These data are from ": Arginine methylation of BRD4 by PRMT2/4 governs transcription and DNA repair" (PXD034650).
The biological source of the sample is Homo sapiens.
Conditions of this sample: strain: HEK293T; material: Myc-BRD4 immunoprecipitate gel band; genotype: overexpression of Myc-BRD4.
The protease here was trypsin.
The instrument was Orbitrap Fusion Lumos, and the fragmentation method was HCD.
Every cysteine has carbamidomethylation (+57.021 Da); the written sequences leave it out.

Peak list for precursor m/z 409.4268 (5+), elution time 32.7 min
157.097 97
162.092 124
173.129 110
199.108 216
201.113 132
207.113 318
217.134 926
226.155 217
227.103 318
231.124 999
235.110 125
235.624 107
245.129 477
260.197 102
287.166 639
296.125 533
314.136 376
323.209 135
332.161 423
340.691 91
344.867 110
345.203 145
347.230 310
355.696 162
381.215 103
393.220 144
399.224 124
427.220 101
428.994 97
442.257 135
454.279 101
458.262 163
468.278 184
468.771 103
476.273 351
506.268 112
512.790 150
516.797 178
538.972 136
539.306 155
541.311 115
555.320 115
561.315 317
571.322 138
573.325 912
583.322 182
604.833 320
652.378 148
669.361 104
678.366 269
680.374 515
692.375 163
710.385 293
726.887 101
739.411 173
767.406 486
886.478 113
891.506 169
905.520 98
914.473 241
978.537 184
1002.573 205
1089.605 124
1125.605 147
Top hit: PFSPSLRPEPPKHPESIK, 0.98
Modified residues: none; Chemical formula: C94H147N25O26; Precursor error: +1.3 ppm; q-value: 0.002; Source protein: Bromodomain-containing protein 4 (BRD4, O60885); Protein positions: 1124-1141; Peptide ends: one end was not made by the enzyme; Order taken from the database: P1-F2, S5-R7, P8-E9, P10-K12, I17-K18
Assigned peaks: int(PE-28) (199.108); int(FS-28) (207.113); a2 (217.134); int(PK) (226.155); int(PE) (227.103); int(FS) (235.110); b2 (245.129); y2 (260.197); y5(2+) (287.166); int(PES-18) (296.125); int(PES) (314.136); int(PPK) (323.209); b3 (332.161); y9(3+) (344.867); y3 (347.230); y6(2+) (355.696); b7(2+) (393.220); int(PESI) (427.220); int(PSLR) (454.279); y4-18 (458.262); y4 (476.273); b9(2+) (506.268); y9(2+) (516.797); y14(3+) (538.972); y14(3+)+i (539.306); y5-18 (555.320); y15(3+) (571.322); y5 (573.325); int(PSLRPE) (680.374); y6-18 (692.375); y6 (710.385); b13-18(2+) (726.887)